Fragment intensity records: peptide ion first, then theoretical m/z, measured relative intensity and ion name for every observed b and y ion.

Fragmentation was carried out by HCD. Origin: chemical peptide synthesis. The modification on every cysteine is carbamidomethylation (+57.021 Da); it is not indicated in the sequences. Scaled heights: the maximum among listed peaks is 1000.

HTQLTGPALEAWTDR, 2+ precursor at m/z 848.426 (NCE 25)
239.11, 1000 b2
1115.55, 667 y10
1216.60, 667 y11
480.26, 333 b4
1058.53, 333 y9
1329.68, 333 y12
1457.74, 333 y13

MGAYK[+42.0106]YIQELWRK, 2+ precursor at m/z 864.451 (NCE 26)
1135.63, 1000 y8
972.56, 590 y7
734.90, 580 y10²⁺
859.48, 560 y6
1305.73, 420 y9
770.42, 360 y11²⁺
798.93, 340 y12²⁺
593.28, 330 b5
731.42, 330 y5
260.11, 310 b3
489.29, 270 y3
653.37, 260 y9²⁺
303.21, 240 y2
756.34, 240 b6
602.38, 200 y4
791.40, 150 b12²⁺
869.42, 150 b7
423.17, 110 b4
1126.52, 100 b9
189.07, 80 b2
1468.79, 80 y10
997.48, 70 b8
1239.61, 70 b10
147.11, 20 y1
1425.69, 20 b11
1581.79, 20 b12

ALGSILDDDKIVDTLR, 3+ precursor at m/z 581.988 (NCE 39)
389.25, 1000 y3
603.35, 910 y5
716.43, 730 y6
185.13, 610 b2
1189.61, 590 y10
504.28, 430 y4
175.12, 400 y1
844.53, 400 y7
651.85, 370 y11²⁺
1074.58, 290 y9
1302.69, 290 y11
959.55, 260 y8
595.31, 220 y10²⁺
780.42, 190 y14²⁺
242.15, 130 b3
537.79, 120 y9²⁺
422.77, 90 y7²⁺
480.28, 90 y8²⁺
288.20, 80 y2
329.18, 70 b4
708.39, 70 y12²⁺
751.91, 50 y13²⁺
571.31, 30 b11²⁺
836.96, 10 y15²⁺

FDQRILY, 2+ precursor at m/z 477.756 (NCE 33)
692.41, 1000 y5
807.44, 920 y6
547.26, 720 b4
182.08, 680 y1
660.35, 680 b5
773.43, 370 b6
263.10, 190 b2
564.35, 170 y4
274.13, 160 b4²⁺
295.17, 150 y2
330.68, 70 b5²⁺
391.16, 20 b3

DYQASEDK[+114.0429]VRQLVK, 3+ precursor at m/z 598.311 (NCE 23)
693.89, 1000 y11²⁺
757.92, 730 y12²⁺
658.37, 410 y10²⁺
279.10, 150 b2
407.16, 120 b3
614.85, 60 y9²⁺
478.19, 50 b4
550.33, 20 y8²⁺
147.11, 10 y1
492.82, 10 y7²⁺
823.91, 10 b13²⁺

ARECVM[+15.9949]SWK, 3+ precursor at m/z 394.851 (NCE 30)
517.22, 1000 b4
567.26, 400 y4
420.22, 380 y3
147.11, 300 y1
616.29, 290 b5
333.19, 270 y2
357.19, 250 b3
228.15, 110 b2
259.11, 90 b4²⁺
666.33, 40 y5
556.25, 20 y8²⁺

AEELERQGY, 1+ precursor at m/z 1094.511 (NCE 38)
330.13, 1000 b3
201.09, 910 b2
523.26, 330 y4
728.36, 320 b6
765.39, 260 y6
443.21, 210 b4
894.43, 210 y7
182.08, 100 y1
572.26, 90 b5
652.30, 60 y5
367.16, 50 y3
913.44, 50 b8
856.42, 40 b7
239.10, 30 y2

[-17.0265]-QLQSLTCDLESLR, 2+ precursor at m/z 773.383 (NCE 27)
993.47, 1000 y8
892.42, 350 y7
353.18, 340 b3
440.21, 220 b4
1193.58, 210 y10
375.24, 200 y3
654.35, 150 b6
1106.55, 140 y9
504.28, 120 y4
732.39, 120 y6
175.12, 100 y1
617.36, 80 y5
553.30, 70 b5
225.12, 50 b2
288.20, 40 y2
497.24, 30 y8²⁺
661.32, 30 y11²⁺
929.40, 20 b8
597.30, 10 y10²⁺
1042.49, 10 b9

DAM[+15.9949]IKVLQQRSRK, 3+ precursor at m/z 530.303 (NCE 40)
507.81, 1000 y8²⁺
571.86, 940 y9²⁺
628.40, 410 y10²⁺
187.07, 260 b2
147.11, 230 y1
334.11, 210 b3
458.28, 190 y7²⁺
394.22, 70 b7²⁺
701.92, 60 y11²⁺
390.25, 30 y3
401.74, 20 y6²⁺
303.21, 10 y2

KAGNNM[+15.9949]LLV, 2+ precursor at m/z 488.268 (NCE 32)
316.64, 1000 b6²⁺
745.37, 770 b7
632.28, 760 b6
485.25, 460 b5
231.17, 220 y2
118.09, 210 y1
858.45, 140 b8
243.13, 50 b5²⁺
373.19, 30 b7²⁺
371.20, 20 b4

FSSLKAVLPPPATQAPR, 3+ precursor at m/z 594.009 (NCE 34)
740.40, 1000 y7
837.46, 620 y8
419.23, 520 y8²⁺
846.51, 360 b8
467.76, 320 y9²⁺
643.35, 200 y6
733.42, 170 b7
934.51, 150 y9
370.71, 130 y7²⁺
572.32, 120 y5
634.36, 120 b6
175.12, 90 y1
235.11, 40 b2
343.21, 40 y3
471.27, 40 y4
472.28, 40 b9²⁺
563.32, 40 b5
272.17, 30 y2
322.14, 20 b3
423.76, 20 b8²⁺
435.22, 20 b4
1047.59, 20 y10
943.56, 10 b9